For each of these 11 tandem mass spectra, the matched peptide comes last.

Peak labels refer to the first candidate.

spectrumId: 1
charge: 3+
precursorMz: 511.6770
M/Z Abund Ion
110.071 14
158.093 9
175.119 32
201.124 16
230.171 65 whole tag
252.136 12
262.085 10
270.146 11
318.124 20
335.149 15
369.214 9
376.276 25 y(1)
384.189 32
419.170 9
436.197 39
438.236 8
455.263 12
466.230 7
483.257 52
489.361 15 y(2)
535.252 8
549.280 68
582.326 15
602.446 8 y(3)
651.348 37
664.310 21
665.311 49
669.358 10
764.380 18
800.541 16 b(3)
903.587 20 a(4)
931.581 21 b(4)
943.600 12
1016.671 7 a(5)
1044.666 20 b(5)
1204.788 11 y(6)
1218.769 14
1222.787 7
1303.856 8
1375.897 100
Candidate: [+229.1629]-VK[+229.1629]NMLLK[+229.1629] [probable]
Protein match: Unconventional myosin-Id (MYO1D, O94832)
Position in protein: 134-140
Order not shown by the fragments: K2-N3

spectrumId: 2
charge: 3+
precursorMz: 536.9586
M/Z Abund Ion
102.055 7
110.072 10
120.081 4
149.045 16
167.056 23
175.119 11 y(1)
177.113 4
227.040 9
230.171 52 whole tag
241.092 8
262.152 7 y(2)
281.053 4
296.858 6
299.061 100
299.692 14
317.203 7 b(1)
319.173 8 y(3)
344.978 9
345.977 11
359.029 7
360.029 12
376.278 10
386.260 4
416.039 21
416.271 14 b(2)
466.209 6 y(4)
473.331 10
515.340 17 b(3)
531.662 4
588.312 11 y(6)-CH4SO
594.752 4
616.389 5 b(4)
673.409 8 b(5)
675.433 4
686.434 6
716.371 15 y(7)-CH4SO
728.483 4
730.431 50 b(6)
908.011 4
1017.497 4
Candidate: [+229.1629]-SVVTGGVQSVM[+15.9949]GSR [confident]
Protein match: Perilipin-3 (PLIN3, O60664)
Position in protein: 167-180
Order not shown by the fragments: V7-V10

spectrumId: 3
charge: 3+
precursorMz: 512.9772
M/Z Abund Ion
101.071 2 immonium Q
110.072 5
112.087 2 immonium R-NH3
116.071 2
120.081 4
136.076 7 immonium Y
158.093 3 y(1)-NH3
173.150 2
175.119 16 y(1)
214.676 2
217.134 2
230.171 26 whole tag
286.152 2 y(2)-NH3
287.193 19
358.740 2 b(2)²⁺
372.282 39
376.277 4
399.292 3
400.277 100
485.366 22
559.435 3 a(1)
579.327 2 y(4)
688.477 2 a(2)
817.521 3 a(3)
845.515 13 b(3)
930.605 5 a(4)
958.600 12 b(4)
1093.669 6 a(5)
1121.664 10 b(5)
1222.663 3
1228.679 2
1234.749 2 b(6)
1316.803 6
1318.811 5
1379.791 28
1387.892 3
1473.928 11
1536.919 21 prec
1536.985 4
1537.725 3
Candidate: [+229.1629]-K[+229.1629]EELYLQR [confident]
Protein match: Structural maintenance of chromosomes protein 4 (SMC4, Q9NTJ3)
Position in protein: 1099-1106
Order not shown by the fragments: K1-E2

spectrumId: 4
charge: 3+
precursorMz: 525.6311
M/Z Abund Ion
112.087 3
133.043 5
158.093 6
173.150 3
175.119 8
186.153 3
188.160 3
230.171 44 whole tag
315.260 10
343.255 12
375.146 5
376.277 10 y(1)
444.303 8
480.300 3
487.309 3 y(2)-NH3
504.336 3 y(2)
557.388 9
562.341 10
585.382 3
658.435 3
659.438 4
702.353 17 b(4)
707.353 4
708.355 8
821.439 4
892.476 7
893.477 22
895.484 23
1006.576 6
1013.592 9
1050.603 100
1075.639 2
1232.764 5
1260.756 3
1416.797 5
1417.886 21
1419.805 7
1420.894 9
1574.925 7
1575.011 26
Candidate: [+229.1629]-VEEDIQQQK[+229.1629] [probable]
Protein match: Desmoplakin (DSP, P15924)
Position in protein: 1426-1434
Order not shown by the fragments: V1-D4, I5-Q7

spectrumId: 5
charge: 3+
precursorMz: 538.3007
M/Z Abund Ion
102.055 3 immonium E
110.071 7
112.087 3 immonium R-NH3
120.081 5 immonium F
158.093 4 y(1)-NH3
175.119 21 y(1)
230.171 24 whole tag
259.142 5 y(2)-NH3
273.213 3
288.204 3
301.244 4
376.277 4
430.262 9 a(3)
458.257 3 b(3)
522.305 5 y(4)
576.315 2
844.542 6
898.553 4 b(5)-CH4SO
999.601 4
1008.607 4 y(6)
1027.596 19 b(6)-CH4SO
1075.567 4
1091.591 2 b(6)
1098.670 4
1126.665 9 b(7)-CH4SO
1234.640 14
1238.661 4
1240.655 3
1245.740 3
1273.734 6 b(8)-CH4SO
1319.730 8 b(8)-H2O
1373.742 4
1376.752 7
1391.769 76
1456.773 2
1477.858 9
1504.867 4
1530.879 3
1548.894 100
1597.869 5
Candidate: [+229.1629]-GGNM[+15.9949]K[+229.1629]EVFTR [probable]
Protein match: Creatine kinase B-type (CKB, P12277)
Position in protein: 243-252
Order not shown by the fragments: G1-N3, K5-E6, V7-T9

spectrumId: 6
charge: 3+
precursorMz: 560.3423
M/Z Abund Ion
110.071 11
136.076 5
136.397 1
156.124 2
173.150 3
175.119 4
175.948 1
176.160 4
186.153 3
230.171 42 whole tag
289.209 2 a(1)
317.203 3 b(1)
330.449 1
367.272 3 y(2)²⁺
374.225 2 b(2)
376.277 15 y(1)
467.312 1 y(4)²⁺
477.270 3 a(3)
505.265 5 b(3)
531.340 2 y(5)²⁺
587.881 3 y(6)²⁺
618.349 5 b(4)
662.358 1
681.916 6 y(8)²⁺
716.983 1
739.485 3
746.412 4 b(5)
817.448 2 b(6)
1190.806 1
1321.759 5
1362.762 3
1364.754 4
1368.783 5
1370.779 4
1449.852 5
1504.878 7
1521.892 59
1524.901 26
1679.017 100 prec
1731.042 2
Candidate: [+229.1629]-SGMLQAEK[+229.1629]K[+229.1629] [confident]
Protein match: Nucleoprotein TPR (TPR, P12270)
Position in protein: 1318-1326
Order not shown by the fragments: none

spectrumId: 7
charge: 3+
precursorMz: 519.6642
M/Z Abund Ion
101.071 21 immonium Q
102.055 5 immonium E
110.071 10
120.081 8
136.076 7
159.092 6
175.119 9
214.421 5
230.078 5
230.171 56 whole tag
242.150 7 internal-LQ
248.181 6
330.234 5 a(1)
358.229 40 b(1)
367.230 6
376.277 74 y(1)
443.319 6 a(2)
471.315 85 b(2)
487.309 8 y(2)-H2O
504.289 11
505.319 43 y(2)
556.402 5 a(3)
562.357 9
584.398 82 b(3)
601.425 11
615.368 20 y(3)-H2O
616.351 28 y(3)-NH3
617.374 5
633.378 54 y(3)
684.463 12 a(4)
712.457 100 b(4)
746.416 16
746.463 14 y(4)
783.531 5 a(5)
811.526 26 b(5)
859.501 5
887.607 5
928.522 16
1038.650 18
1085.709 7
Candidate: [+229.1629]-QLLQVIQEK[+229.1629] [confident]
Protein match: ESF1 homolog (ESF1, Q9H501)
Position in protein: 584-592
Order not shown by the fragments: none

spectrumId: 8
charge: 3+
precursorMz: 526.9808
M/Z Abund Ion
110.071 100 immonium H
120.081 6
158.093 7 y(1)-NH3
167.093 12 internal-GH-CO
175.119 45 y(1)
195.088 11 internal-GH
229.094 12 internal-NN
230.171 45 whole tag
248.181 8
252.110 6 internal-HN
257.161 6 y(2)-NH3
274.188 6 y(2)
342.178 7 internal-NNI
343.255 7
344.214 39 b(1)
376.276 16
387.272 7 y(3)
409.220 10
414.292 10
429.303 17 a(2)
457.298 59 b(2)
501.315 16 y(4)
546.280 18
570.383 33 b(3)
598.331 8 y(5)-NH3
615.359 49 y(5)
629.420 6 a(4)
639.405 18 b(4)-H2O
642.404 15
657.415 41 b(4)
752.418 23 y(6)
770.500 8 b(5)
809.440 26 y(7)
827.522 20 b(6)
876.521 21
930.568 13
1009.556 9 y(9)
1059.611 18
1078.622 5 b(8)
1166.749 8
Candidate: [+229.1629]-NLLSLGHNNIVR [confident]
Protein match: Cleavage stimulation factor subunit 1 (CSTF1, Q05048)
Position in protein: 390-401
Order not shown by the fragments: none

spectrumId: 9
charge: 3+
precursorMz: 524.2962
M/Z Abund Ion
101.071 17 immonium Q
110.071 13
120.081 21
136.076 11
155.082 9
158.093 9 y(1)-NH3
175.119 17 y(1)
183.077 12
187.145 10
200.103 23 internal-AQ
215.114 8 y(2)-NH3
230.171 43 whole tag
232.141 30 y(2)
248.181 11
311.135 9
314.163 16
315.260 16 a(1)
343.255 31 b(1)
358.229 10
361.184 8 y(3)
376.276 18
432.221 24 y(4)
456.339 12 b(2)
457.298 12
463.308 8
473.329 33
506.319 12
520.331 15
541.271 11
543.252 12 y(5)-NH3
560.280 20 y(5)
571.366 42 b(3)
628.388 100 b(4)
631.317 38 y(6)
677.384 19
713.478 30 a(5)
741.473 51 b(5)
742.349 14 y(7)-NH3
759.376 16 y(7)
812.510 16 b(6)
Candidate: [+229.1629]-LLDGLAQAQAEGR [confident]
Protein match: 1-phosphatidylinositol 4,5-bisphosphate phosphodiesterase beta-3 (PLCB3, Q01970)
Position in protein: 992-1004
Order not shown by the fragments: none

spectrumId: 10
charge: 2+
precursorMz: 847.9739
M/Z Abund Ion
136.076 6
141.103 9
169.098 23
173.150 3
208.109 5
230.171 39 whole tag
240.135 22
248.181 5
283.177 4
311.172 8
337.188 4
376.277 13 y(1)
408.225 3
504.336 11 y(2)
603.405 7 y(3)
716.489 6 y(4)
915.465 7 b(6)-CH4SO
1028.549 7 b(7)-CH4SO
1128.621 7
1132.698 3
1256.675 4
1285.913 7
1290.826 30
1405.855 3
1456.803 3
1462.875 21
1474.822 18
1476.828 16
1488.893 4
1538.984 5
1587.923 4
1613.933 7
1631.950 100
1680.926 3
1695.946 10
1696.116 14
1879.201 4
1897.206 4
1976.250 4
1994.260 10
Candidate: [+42.0106]-TM[+15.9949]DK[+229.1629]SELVQK[+229.1629] [probable]
Protein match: 14-3-3 protein beta/alpha (YWHAB, P31946)
Position in protein: 2-11
Order not shown by the fragments: T1-E6

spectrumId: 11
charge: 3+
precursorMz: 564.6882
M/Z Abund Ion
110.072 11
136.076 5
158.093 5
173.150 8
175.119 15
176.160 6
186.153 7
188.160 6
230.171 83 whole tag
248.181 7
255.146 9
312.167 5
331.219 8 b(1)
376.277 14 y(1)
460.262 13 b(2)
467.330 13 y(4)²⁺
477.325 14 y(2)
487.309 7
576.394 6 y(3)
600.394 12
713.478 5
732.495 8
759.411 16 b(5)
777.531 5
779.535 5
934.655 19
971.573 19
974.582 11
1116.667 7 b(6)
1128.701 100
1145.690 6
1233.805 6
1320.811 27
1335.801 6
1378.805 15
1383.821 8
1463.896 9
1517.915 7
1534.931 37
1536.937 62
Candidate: [+229.1629]-TELADK[+229.1629]VTK[+229.1629] [probable]
Protein match: Myosin-9 (MYH9, P35579)
Position in protein: 1269-1277
Order not shown by the fragments: L3-D5

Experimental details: Taxon: Homo sapiens. Protein digestion was performed with trypsin. Spectrometer: Q Exactive HF-X. Fragments with a clear isotope pattern were recalculated as singly charged ions.